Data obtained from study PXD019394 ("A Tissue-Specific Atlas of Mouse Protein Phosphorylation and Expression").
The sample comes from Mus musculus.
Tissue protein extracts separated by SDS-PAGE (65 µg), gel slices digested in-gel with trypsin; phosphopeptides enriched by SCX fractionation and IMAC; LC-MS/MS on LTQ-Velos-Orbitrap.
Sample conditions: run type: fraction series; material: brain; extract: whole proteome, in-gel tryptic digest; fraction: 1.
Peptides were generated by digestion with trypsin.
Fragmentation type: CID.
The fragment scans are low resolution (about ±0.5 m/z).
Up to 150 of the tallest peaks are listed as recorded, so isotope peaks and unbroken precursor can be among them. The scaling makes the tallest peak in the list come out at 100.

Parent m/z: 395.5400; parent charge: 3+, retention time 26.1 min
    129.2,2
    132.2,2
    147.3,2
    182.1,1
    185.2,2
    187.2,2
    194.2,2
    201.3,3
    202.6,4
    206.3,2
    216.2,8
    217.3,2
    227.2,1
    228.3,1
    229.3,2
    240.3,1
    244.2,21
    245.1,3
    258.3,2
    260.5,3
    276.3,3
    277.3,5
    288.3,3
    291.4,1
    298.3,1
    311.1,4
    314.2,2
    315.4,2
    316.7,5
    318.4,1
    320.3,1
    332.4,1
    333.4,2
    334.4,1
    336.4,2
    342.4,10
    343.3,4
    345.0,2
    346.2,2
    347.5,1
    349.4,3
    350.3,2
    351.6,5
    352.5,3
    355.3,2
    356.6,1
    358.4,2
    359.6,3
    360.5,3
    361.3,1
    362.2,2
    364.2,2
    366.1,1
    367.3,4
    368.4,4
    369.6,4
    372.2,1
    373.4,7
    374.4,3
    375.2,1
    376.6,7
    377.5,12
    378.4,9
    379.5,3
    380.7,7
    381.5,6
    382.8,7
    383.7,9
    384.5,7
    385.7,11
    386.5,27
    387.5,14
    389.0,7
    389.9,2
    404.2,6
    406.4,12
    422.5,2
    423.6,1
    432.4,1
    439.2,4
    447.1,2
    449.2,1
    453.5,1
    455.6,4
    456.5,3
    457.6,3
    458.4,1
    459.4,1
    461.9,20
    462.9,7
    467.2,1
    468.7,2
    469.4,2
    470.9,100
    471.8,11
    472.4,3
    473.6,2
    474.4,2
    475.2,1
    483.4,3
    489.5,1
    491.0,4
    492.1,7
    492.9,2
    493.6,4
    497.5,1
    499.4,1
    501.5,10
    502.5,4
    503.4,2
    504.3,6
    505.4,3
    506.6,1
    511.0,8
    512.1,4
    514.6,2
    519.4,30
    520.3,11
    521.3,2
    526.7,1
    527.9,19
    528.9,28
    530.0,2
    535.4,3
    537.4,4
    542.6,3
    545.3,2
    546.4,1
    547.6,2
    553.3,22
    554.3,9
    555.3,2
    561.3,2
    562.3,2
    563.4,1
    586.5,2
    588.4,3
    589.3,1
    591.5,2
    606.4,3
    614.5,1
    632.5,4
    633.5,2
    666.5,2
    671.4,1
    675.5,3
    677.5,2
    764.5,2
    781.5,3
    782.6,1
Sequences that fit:
#1 [Carbamidomethyl]-HFPNIDKEK, 0.45
#2 H[Carbamidomethyl]FPNIDKEK, 0.30
#3 none of these, 0.25
Observed mass: 1183.598 Da
What each peak is (top candidate):
- 147.3: y1
- 276.3: y2
- 342.4: b2
- 439.2: b3
- 511.0: b8-H2O^2
- 519.4: y4
- 520.3: y4 M+1
- 553.3: b4
- 554.3: b4 M+1
- 632.5: y5
- 633.5: y5 M+1
- 666.5: b5
- 781.5: b6
- 782.6: b6 M+1